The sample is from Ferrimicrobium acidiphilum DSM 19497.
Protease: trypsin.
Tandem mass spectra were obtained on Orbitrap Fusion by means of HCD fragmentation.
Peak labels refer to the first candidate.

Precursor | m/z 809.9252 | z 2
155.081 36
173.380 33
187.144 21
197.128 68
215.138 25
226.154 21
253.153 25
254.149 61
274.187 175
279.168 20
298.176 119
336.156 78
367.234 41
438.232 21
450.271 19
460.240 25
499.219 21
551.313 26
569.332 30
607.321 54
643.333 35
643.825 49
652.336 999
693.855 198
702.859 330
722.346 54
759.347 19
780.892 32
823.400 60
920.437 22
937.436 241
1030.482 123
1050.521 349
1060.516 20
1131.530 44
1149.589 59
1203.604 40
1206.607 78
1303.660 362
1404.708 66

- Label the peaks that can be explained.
  * 155.081 = PG internal
* 187.144 = a2
* 197.128 = b2-H2O
* 215.138 = b2
* 254.149 = PGV internal
* 274.187 = y2
* 298.176 = b3-H2O
* 367.234 = PGVI internal
* 551.313 = b6-H2O
* 569.332 = b6
* 607.321 = y5
* 643.333 = y12-H2O^2+
* 643.825 = y12-NH3^2+
* 652.336 = y12^2+
* 693.855 = y13-H2O^2+
* 702.859 = y13^2+
* 722.346 = y6
* 823.400 = y7
* 937.436 = y8
* 1050.521 = y9
* 1149.589 = y10
* 1206.607 = y11
* 1303.660 = y12
* 1404.708 = y13

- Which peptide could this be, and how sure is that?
  ITTPGVINTDFADVR (confidence 99%)

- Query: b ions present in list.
  b2 and b6.

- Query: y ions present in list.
  y2, y5, y6, y7, y8, y9, y10, y11, y12 and y13.

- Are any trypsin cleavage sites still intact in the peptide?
  No.